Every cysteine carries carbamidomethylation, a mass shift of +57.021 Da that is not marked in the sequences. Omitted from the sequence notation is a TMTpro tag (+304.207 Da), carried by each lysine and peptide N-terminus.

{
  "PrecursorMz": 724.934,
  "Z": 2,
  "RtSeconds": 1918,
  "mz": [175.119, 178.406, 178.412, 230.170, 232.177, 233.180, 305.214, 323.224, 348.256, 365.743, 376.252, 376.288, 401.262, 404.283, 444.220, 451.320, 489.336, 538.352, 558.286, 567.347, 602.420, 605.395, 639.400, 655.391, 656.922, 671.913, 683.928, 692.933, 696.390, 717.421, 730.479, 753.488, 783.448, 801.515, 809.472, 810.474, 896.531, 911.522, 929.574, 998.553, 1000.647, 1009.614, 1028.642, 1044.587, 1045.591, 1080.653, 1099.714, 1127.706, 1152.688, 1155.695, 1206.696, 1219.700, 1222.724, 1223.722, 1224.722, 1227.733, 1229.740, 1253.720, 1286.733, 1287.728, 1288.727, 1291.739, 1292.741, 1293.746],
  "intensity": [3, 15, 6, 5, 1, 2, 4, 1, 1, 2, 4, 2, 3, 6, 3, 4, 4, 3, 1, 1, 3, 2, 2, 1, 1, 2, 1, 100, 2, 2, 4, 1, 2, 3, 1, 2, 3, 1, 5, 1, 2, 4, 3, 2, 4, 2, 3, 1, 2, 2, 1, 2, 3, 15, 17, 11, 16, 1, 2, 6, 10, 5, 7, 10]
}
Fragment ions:
m/z 175.119: y1
m/z 376.252: b1
m/z 489.336: b2
m/z 602.420: b3
m/z 730.479: b4
m/z 801.515: b5
m/z 929.574: b6
m/z 1028.642: b7
m/z 1127.706: b8
m/z 655.391: y6-CH4SO
m/z 783.448: y7-CH4SO
m/z 896.531: y8-CH4SO
m/z 1009.614: y9-CH4SO
m/z 348.256: a1
m/z 1000.647: a7
m/z 1099.714: a8
m/z 692.933: precursor-CH4SO++
m/z 305.214: whole tag
Best hit: ALLQAQVVM[Oxidation]R
Match confidence: fairly high, 90%
Mods: oxidation on M9
Molecular formula: C57[13C]7H114N16[15N]2O17S
Calculated monoisotopic mass: 1447.8506 Da
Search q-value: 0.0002
Neutral mass: 1447.853 Da
Order taken from the database: none

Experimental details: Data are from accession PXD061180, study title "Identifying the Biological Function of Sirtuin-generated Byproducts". Source organism: Homo sapiens. Experimental condition: strain: HCT116; material: cell lysate; extract: soluble fraction after 48-58 °C heat gradient; multiplexed treatments: water control, O-acetyl-ADP-ribose, ADP-ribose, nicotinamide, NAD, AMP (1 mM each). Protease for the digest: trypsin. Which instrument and fragmentation? Orbitrap Fusion Lumos and HCD.